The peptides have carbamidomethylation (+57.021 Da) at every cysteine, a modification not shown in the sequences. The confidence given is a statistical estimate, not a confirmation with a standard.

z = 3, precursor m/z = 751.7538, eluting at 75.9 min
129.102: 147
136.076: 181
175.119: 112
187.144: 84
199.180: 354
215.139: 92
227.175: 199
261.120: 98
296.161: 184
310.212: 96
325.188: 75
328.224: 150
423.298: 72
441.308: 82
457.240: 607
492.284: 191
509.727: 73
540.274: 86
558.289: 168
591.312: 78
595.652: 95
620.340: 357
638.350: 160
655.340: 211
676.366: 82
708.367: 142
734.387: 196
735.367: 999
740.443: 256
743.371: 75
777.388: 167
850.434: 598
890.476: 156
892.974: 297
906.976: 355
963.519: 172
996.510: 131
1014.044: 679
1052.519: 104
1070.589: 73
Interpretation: IITLLGEDAEREGLLKTPER
ID confidence: probable
Theoretical neutral mass: 2252.2376 Da
Error: +0.9 ppm
Backbone bonds with an ion: 6 of 19
Measured neutral mass: 2252.240 Da
Peak labels: 175.119 -> y1, 199.180 -> a2, 227.175 -> b2, 310.212 -> b3-H2O, 328.224 -> b3, 423.298 -> b4-H2O, 441.308 -> b4, 676.366 -> y18^3+, 850.434 -> y15^2+, 906.976 -> y16^2+, 963.519 -> y17^2+, 1014.044 -> y18^2+, 1070.589 -> y19^2+

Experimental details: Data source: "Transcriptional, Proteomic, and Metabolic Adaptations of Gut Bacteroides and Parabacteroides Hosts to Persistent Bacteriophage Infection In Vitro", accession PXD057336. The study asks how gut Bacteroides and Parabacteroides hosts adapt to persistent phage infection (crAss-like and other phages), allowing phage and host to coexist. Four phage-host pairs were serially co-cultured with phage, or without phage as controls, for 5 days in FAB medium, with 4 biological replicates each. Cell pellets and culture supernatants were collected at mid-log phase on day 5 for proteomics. The peptides come from proteins digested with trypsin. Instrument: Orbitrap Exploris 480 (fragmentation by HCD).